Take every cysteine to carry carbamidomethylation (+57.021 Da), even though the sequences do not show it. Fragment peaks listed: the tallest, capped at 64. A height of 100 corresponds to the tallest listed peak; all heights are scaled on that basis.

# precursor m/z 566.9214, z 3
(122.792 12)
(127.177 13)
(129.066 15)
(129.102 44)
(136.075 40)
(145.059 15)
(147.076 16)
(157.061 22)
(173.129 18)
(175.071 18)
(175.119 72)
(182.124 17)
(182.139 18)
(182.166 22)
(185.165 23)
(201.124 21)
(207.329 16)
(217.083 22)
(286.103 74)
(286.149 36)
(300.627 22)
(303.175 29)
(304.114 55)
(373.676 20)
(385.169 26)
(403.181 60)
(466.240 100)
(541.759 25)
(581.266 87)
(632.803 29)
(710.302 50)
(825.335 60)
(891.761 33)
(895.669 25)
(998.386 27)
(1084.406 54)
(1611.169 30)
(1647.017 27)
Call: SSEVVLSGDDEDYQR
Estimated probability: 0.99
Alternative assignments: n/a
Elemental formula: C69H107N19O31
Mass error: +2.5 ppm
Explained intensity: 68%
From protein: AHNAK nucleoprotein (Ahnak, E9Q616)
Protein positions: 110-124
Protein's organism: Mus musculus
Order taken from the database: V5-L6, S7-D9
Fragment ions:
mz,ion
175.119,y1
303.175,y2
466.240,y3
581.266,y4
710.302,y5
825.335,y6
1084.406,y9
175.071,b2
304.114,b3
403.181,b4
286.149,y2-17
157.061,b2-18
286.103,b3-18
385.169,b4-18
147.076,a2
145.059,internal SG
173.129,internal LS-28
201.124,internal LS
217.083,internal SE
136.075,imm Y

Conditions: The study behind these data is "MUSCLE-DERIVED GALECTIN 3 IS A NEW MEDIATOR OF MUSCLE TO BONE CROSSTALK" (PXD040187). Sample from Mus musculus. Proteolysis was carried out with trypsin. The instrument in this experiment was Q Exactive.